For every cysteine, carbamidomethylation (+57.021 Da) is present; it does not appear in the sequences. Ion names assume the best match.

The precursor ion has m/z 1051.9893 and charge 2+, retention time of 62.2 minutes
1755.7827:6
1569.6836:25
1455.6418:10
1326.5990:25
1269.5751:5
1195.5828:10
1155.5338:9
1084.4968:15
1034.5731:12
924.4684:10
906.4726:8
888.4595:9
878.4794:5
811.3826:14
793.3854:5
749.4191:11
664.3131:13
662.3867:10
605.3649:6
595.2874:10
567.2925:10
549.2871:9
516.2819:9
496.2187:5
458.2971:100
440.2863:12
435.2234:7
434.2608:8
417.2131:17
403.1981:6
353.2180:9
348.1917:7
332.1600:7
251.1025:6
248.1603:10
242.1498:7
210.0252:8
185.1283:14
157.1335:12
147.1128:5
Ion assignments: y1+ at 147.1128, a2+ at 157.1335, b2+ at 185.1283, y2+ at 248.1603, int YS at 251.1025, b3+ at 348.1917, b4-H2O+ at 417.2131, y4+ at 434.2608, b4+ at 435.2234, b5-H2O+ at 516.2819, y5+ at 549.2871, y6+ at 664.3131, y7+ at 811.3826, y8+ at 924.4684, y9+ at 1084.4968, y10+ at 1155.5338, y11+ at 1269.5751, y12+ at 1326.5990, y13+ at 1455.6418, y14+ at 1569.6836, y16+ at 1755.7827
Hits:
- AIYSVNEGNACLFDDSVTK 99%
Share of listed intensity explained: 49%; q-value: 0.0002; Precursor neutral mass: 2101.964 Da

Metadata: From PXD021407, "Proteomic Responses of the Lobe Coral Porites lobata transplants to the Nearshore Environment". The material is from Porites lobata. Experimental condition: material: coral fragment; extract: host S9 post-mitochondrial protein fraction, tryptic digest. For digestion, trypsin was used. Fragmentation by HCD; spectra measured on Q Exactive.